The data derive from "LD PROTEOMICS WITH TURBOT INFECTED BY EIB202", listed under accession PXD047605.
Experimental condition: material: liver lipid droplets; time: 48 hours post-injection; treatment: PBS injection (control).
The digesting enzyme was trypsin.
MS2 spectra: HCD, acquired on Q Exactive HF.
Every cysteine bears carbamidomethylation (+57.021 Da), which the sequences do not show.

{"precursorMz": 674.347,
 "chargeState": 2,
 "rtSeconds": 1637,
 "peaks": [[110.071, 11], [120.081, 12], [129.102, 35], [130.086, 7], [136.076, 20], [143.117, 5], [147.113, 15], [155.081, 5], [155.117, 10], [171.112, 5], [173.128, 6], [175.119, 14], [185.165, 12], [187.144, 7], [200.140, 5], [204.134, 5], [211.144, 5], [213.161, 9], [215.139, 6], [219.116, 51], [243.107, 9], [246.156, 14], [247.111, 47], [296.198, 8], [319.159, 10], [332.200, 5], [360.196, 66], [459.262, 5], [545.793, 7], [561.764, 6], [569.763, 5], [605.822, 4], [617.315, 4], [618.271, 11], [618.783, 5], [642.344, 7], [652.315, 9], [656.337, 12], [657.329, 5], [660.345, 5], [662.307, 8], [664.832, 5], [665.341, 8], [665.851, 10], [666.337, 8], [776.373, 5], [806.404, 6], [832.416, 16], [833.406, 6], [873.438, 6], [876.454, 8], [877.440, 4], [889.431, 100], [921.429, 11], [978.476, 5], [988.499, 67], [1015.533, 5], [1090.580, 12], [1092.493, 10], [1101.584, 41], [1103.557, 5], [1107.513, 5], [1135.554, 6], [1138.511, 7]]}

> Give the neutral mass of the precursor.
1346.679 Da, the result of (m/z minus 1.00728) times 2.

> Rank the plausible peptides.
M(ox)VLVGGINCNVR
Estimated confidence: 99%

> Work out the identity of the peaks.
int. GI-CO: 143.117
int. GI: 171.112
y1: 175.119
int. VL-CO: 185.165
int. VL: 213.161
a2: 219.116
b2: 247.111
b3-CH4SO: 296.198
a3: 332.200
b3: 360.196
b4: 459.262
y5: 662.307
precursor-H2O^2: 665.341
y7: 832.416
y8: 889.431
y9: 988.499
y10: 1101.584

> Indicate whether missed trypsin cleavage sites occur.
Zero.

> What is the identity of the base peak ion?
It is y8 at m/z 889.431: the last 8 residues (GGINCNVR), charge 1+.

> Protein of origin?
glucuronosyltransferase (LOC118311775, A0A8D3ANA1), residues 319 to 330 (other genes whose proteins hold it: 2).

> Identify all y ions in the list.
y1, y5, y7, y8, y9 and y10.